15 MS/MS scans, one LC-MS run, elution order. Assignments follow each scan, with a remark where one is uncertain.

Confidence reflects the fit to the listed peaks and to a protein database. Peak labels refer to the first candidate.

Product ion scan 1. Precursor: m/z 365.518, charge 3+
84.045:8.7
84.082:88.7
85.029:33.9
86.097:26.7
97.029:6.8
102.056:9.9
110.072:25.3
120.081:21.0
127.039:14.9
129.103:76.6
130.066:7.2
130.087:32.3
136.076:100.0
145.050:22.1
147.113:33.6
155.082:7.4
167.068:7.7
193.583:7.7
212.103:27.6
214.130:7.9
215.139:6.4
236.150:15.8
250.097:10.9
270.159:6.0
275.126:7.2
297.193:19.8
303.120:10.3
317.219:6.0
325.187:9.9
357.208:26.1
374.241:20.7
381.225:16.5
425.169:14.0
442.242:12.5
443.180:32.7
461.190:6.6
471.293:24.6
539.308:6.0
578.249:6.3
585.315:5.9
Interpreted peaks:
147.11  y1
317.22  y3
374.24  y4
471.29  y5
236.15  y5^2+
303.12  b2
461.19  b4
129.10  y1-H2O
130.09  y1-NH3
193.58  b3-H2O^2+
443.18  b4-H2O
275.13  a2
155.08  internal-PG
212.10  internal-PGG
325.19  internal-PGGL
84.08  K-NH3 immonium
86.10  L/I immonium
110.07  H immonium
136.08  Y immonium
First choice: (fo)-HHTGYPGGLK
ID confidence: high
Mods: formylation on the N-terminus | Formula: C49H71N15O14 | Bonds covered: 6 of 9

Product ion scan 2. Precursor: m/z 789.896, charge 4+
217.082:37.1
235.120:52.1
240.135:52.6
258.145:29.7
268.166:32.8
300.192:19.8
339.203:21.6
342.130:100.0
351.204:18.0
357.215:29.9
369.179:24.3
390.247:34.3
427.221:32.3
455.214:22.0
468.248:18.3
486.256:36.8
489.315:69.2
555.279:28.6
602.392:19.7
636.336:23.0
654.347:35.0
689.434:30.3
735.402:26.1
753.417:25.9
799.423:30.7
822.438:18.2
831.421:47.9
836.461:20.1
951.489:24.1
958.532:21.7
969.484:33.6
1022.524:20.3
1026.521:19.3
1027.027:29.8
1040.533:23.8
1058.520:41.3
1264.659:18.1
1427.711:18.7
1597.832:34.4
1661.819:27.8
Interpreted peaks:
390.25  y3
489.32  y4
602.39  y5
689.43  y6
836.46  y7
951.49  y8
1022.52  y9
1264.66  y11
1427.71  y12
1661.82  y14
831.42  y14^2+
1058.52  y18^2+
258.15  b2
357.22  b3
486.26  b4
654.35  b6
753.42  b7
969.48  b9
1040.53  b10
958.53  y9-CH4SO
1597.83  y14-CH4SO
799.42  y14-CH4SO^2+
1026.52  y18-CH4SO^2+
240.14  b2-H2O
339.20  b3-H2O
468.25  b4-H2O
235.12  b4-NH3^2+
636.34  b6-H2O
735.40  b7-H2O
822.44  b8-H2O
217.08  internal-SE
268.17  internal-PAV
300.19  internal-SIV
342.13  internal-PED
455.21  internal-PEDI
555.28  internal-PAVSEA
1027.03  y18-CH4SO^2+ isotope
First choice: EKVEPAVSEAPEDIPHYELADM(ox)SIVSKR via the M+1 peak
ID confidence: very high
Mods: oxidation on M22 | Formula: C137H219N35O48S | Bonds covered: 17 of 27

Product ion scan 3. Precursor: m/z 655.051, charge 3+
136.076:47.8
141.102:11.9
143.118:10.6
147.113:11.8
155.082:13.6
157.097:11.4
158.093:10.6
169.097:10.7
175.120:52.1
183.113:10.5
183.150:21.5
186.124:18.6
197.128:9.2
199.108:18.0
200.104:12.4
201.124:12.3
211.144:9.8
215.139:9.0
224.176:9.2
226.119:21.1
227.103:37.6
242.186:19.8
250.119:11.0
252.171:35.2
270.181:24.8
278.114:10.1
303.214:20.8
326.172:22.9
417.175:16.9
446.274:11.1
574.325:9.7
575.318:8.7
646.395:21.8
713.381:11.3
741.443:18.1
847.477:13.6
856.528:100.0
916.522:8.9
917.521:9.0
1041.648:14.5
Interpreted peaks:
175.12  y1
446.27  y4
646.40  y6
856.53  y8
1041.65  y10
847.48  y17^2+
157.10  b1
270.18  b2
158.09  y1-NH3
252.17  b2-H2O
242.19  a2
183.11  internal-LS-H2O
183.15  internal-LP-CO
186.12  internal-GK
199.11  internal-PE-CO
200.10  internal-AQ
201.12  internal-LS
211.14  internal-LP
227.10  internal-PE
326.17  internal-PEV
First choice: (fo)-KLPEVAGAQGKPLSISALR
ID confidence: very low

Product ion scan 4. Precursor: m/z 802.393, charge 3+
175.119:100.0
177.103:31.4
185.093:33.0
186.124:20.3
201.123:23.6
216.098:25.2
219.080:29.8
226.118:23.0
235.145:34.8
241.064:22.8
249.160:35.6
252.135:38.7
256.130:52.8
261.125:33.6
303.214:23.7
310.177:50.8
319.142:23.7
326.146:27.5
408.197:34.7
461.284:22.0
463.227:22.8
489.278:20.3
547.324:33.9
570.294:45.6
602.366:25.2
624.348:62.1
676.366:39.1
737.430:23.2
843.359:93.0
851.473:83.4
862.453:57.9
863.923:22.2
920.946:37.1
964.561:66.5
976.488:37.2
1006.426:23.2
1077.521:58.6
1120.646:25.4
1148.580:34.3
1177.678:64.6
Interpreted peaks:
175.12  y1
461.28  y3
624.35  y4
737.43  y5
851.47  y6
964.56  y7
1120.65  y9
1177.68  y10
326.15  b4-H2O
408.20  internal-MLY
First choice: GAQSMLYGSDAM(ox)GGVINIYTK(cam)R
ID confidence: very low
Not ruled out: GAQSM(ox)LYGSDAMGGVINIYTK(cam)R (very low)
Localization is not certain.

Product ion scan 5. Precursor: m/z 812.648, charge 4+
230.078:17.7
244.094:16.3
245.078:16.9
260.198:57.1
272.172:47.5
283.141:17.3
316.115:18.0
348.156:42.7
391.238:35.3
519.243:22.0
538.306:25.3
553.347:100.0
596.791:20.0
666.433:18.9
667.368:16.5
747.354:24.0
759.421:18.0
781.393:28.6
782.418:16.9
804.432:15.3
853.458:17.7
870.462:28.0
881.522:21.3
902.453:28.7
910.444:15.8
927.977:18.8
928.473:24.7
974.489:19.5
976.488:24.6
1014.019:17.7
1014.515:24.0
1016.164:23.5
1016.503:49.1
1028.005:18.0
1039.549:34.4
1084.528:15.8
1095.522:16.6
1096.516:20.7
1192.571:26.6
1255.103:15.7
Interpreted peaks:
260.20  y2
391.24  y3
538.31  y4
781.39  y6
910.44  y7
1095.52  y9
1192.57  y10
596.79  y10^2+
1016.16  y28^3+
316.12  b3
1028.01  b20^2+
1096.52  b22-NH3^2+
230.08  internal-DGG
283.14  internal-PGQ
1016.50  y28^3+ isotope
First choice: AEDGGIGARGPWEPVRTGFTPGQENEFMIK via the M+1 peak
ID confidence: high
Mods: none | Formula: C143H216N40O45S | Bonds covered: 9 of 29

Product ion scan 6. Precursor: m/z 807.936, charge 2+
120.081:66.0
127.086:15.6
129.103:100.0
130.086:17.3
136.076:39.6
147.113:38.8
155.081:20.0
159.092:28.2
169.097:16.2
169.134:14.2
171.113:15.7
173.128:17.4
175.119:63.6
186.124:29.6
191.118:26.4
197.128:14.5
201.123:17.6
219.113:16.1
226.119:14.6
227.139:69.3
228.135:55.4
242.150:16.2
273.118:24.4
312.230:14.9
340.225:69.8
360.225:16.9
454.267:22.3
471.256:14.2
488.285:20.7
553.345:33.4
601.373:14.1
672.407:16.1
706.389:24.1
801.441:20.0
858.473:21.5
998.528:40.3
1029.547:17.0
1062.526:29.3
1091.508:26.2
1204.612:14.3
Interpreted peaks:
147.11  y1
360.23  y3
488.29  y4
601.37  y5
672.41  y6
801.44  y7
858.47  y8
1062.53  y10
227.14  b2
340.23  b3
454.27  b4
129.10  y1-H2O
130.09  y1-NH3
471.26  y4-NH3
998.53  y10-CH4SO
312.23  a3
First choice: (fo)-VVLNVGM(ox)GEAIQNVK
ID confidence: high
Mods: formylation on the N-terminus and oxidation on M7 | Formula: C69H119N19O23S | Bonds covered: 11 of 14

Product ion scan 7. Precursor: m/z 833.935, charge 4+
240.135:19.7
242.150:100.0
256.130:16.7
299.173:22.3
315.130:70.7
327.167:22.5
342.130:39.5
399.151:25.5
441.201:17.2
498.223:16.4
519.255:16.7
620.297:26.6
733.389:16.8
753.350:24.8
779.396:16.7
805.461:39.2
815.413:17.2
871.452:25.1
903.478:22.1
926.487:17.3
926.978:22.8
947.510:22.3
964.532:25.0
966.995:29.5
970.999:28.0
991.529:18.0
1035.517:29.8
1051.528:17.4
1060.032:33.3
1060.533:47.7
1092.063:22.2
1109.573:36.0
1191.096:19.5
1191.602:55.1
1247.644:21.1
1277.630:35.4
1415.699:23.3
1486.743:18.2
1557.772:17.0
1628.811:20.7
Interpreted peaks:
967.00  y17^2+
1060.03  y19^2+
1109.57  y20^2+
1191.10  y21^2+
1247.64  y22^2+
242.15  b3
1486.74  b15
1051.53  y19-NH3^2+
342.13  internal-PED
399.15  internal-GPED
441.20  internal-PEDV
519.26  internal-QKFD
1060.53  y19^2+ isotope
1191.60  y21^2+ isotope
First choice: GLAVGPEDVLYVADSGNNRVQKFDLEGNVQK via the M+1 peak
ID confidence: low

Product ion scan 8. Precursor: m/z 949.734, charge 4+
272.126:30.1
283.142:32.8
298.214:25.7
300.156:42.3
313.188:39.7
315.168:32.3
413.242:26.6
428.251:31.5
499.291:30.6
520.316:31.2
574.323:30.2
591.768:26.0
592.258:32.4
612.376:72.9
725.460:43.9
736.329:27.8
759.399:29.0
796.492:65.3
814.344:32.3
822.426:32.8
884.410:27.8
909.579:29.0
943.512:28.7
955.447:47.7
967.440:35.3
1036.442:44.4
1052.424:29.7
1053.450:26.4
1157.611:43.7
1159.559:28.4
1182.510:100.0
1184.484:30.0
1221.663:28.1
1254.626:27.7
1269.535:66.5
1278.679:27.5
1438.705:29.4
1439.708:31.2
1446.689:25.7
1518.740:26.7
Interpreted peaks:
814.34  y8
1182.51  y12
591.77  y12^2+
1269.54  y13
315.17  b3
428.25  b4
499.29  b5
612.38  b6
725.46  b7
796.49  b8
909.58  b9
272.13  internal-AEA
298.21  internal-LAL
300.16  internal-DLA
413.24  internal-DLAL
First choice: AKDLALLALASYQPATREEAEALVSPGVDHTEGGDAQ via the M+2 peak
ID confidence: moderate
Not ruled out: AKDLALLALASYQ(deam)PATREEAEALVSPGVDHTEGGDAQ via the M+1 peak (very low)
A deamidated peptide is hard to tell from a heavier isotope of the unmodified one.

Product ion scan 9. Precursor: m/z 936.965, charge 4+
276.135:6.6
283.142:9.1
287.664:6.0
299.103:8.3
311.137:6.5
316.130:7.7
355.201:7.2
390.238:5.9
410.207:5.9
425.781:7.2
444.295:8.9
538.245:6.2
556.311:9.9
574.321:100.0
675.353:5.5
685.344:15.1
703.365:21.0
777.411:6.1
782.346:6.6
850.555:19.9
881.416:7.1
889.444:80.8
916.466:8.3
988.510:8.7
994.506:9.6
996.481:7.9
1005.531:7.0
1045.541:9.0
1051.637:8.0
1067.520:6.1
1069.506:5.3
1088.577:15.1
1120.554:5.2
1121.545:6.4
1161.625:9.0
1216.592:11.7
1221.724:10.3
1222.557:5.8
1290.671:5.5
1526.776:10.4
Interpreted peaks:
390.24  y4
574.32  y6
287.66  y6^2+
703.37  y7
889.44  y8
988.51  y9
1045.54  y10
1216.59  y12
556.31  y6-H2O
685.34  y7-H2O
355.20  b4-H2O
316.13  internal-WE
First choice: VSSVEDLNANGFSTLTTQAHQDVIGNGVWEPSGSVK via the M+1 peak
ID confidence: low
Not ruled out: VSSVEDLNAN(deam)GFSTLTTQAHQDVIGNGVWEPSGSVK (very low)
A deamidated peptide is hard to tell from a heavier isotope of the unmodified one.

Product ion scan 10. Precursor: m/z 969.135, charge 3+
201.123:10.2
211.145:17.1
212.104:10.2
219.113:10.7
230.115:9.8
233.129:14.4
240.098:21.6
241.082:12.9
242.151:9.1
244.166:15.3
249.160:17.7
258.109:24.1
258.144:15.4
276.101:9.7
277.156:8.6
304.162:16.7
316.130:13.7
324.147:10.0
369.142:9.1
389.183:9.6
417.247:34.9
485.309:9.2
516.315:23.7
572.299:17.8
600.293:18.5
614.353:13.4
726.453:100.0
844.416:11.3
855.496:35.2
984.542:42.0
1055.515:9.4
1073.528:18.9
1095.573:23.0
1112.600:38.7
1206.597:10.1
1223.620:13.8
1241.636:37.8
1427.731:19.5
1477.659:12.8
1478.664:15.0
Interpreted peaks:
304.16  y2
417.25  y3
516.32  y4
726.45  y6
855.50  y7
984.54  y8
1112.60  y9
1241.64  y10
1427.73  y11
277.16  b2
600.29  b4
844.42  b6
1073.53  b8
1477.66  b11
1095.57  y9-NH3
1223.62  y10-H2O
1055.52  b8-H2O
249.16  a2
572.30  a4
211.15  internal-PL
212.10  internal-TQ-H2O
230.12  internal-TQ
240.10  internal-QE-H2O
258.11  internal-QE
276.10  internal-QM(ox)
316.13  internal-EW
324.15  internal-WH
1478.66  b11 isotope
First choice: YLWHPFTQM(ox)QEWEQEEPLVIER via the M+1 peak
ID confidence: very high
Mods: oxidation on M9 | Formula: C134H190N32O39S | Bonds covered: 13 of 21

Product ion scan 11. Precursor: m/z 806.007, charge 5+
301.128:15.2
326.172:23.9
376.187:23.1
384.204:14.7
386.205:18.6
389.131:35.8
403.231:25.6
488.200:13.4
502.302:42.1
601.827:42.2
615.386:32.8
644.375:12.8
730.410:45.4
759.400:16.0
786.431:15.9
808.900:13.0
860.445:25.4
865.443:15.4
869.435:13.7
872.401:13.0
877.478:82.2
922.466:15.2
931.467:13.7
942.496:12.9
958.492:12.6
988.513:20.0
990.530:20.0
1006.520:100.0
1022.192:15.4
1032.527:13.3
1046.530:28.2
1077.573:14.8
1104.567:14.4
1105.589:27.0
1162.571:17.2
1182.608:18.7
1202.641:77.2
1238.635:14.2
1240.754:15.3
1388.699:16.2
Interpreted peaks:
403.23  y4
502.30  y5
615.39  y6
730.41  y7
877.48  y8
1006.52  y9
1105.59  y10
1202.64  y11
601.83  y11^2+
1388.70  y13
1182.61  y22^2+
386.21  y4-NH3
860.45  y8-NH3
988.51  y9-H2O
301.13  internal-HY
326.17  internal-EPV
376.19  internal-VEF
384.20  internal-FVH
389.13  internal-DSGE
First choice: LDSGEDVFVHYSALQGDGFKTLKEGEPVEFDIVQGAK via the M+1 peak
ID confidence: high
Mods: none | Formula: C181H274N44O60 | Bonds covered: 10 of 36

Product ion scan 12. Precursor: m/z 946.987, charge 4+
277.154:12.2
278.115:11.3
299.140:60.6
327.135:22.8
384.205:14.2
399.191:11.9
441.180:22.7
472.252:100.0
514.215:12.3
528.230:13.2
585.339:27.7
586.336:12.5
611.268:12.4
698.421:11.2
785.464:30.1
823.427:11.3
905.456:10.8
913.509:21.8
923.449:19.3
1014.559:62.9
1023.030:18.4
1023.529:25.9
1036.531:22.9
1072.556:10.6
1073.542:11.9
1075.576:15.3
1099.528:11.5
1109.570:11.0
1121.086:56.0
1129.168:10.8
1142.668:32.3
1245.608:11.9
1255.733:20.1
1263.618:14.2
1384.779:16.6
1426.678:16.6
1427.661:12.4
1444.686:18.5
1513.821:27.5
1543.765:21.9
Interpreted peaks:
472.25  y4
585.34  y5
698.42  y6
785.46  y7
913.51  y8
1014.56  y9
1142.67  y10
1255.73  y11
1384.78  y12
1513.82  y13
1023.03  y18^2+
1072.56  y19^2+
1121.09  y20^2+
327.14  b2
441.18  b3
923.45  b7
1036.53  b8
1444.69  b12
1543.77  b13
1263.62  b11-H2O
1426.68  b12-H2O
1427.66  b12-NH3
905.46  b16-NH3^2+
299.14  a2
278.12  internal-YN
384.21  internal-VFH
399.19  internal-PVSD
528.23  internal-PVSDE
1023.53  y18^2+ isotope
First choice: YYNVVFHIGSTYVPVSDETVEELKTQSLLPAER via the M+1 peak
ID confidence: very high
Mods: none | Formula: C172H263N41O55 | Bonds covered: 18 of 32

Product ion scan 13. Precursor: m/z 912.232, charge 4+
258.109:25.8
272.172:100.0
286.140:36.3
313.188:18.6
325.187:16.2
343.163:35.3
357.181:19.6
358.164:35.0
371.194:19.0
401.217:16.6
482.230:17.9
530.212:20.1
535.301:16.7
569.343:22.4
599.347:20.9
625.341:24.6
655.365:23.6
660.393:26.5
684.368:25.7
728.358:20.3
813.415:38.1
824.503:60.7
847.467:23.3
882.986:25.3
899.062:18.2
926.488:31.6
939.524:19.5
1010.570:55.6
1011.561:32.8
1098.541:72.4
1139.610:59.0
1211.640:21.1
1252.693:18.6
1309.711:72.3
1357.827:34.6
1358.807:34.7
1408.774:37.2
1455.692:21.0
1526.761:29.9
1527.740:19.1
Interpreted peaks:
272.17  y2
401.22  y3
599.35  y5
824.50  y7
1010.57  y9
1139.61  y10
1252.69  y11
1309.71  y12
655.37  y12^2+
1408.77  y13
847.47  y16^2+
882.99  y17^2+
939.52  y18^2+
357.18  b3
569.34  b5
684.37  b6
813.42  b7
926.49  b8
1098.54  b10
1211.64  b11
1455.69  b13
728.36  b13^2+
1526.76  b14
258.11  internal-AAD
286.14  internal-LGD
313.19  internal-AIQ
358.16  internal-DEL
371.19  internal-LAAD
First choice: EARLVDELGDLEDAIQLAADVVGIEGEPKVVEPR via the M+1 peak
ID confidence: high
Not ruled out: EARLVDELGDLEDAIQ(deam)LAADVVGIEGEPKVVEPR (very low)
A deamidated peptide is hard to tell from a heavier isotope of the unmodified one.
Mods: none | Formula: C158H262N42O56 | Bonds covered: 21 of 33

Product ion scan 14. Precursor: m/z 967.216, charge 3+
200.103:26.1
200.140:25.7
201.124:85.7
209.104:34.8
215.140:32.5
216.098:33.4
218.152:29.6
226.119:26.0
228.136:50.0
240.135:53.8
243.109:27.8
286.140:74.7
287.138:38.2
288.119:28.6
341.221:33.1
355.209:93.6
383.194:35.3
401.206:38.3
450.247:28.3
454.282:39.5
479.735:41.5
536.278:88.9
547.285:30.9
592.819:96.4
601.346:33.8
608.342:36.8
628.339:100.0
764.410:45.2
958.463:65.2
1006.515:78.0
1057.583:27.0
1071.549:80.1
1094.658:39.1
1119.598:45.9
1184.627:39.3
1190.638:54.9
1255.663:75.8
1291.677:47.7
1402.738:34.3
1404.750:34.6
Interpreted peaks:
218.15  y2
355.21  y3
454.28  y4
601.35  y5
764.41  y6
1006.52  y8
1119.60  y9
1190.64  y10
1291.68  y11
1404.75  y12
286.14  b3
1094.66  b10
200.14  y2-H2O
201.12  y2-NH3
608.34  b6-H2O
288.12  internal-TAD
341.22  internal-INL
401.21  internal-LTAD
First choice: EGVINLLNKILTADLTAINQYFVHAK via the M+1 peak
ID confidence: high
Mods: none | Formula: C133H216N34O38 | Bonds covered: 12 of 25

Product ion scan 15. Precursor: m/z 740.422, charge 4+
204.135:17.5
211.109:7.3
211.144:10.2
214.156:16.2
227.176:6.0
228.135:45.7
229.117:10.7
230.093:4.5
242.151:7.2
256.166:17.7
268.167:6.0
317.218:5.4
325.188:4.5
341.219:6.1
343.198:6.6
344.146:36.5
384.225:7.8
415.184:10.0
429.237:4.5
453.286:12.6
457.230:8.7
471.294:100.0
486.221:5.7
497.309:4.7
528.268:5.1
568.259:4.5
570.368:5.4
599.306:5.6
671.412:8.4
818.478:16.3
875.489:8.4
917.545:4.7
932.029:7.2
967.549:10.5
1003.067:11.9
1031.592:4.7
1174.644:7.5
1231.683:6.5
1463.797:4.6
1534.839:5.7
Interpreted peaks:
204.14  y2
317.22  y3
471.29  y5
570.37  y6
671.41  y7
818.48  y8
917.55  y9
1031.59  y10
875.49  y16^2+
932.03  y17^2+
967.55  y18^2+
1003.07  y19^2+
1174.64  y22^2+
256.17  b3
384.23  b4
497.31  b5
214.16  internal-QI-CO
227.18  internal-IL
228.14  internal-VQ
229.12  internal-LD
242.15  internal-QI
268.17  internal-PGI
325.19  internal-PGIG
341.22  internal-VQI
344.15  internal-LDD
415.18  internal-DDLA
457.23  internal-ILDD
First choice: GVVQILDDLAALAYREAKNVFTVPGIGK via the M+1 peak
ID confidence: very high
Mods: none | Formula: C135H221N35O39 | Bonds covered: 16 of 27

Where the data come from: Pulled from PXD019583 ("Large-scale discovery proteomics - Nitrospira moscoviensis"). This sample is of Nitrospira moscoviensis origin. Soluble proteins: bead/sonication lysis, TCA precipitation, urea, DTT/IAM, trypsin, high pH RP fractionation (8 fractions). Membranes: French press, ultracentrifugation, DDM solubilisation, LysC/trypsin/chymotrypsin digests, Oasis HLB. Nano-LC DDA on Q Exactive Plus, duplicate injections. Sample details: strain: M-1; genome: NZ_CP011801.1; material: cells; medium: NOB mineral salts medium with nitrite; setting: membrane bioreactor, steady state; extract: membrane protein fraction (DDM solubilised). Peptides were generated by digestion with trypsin.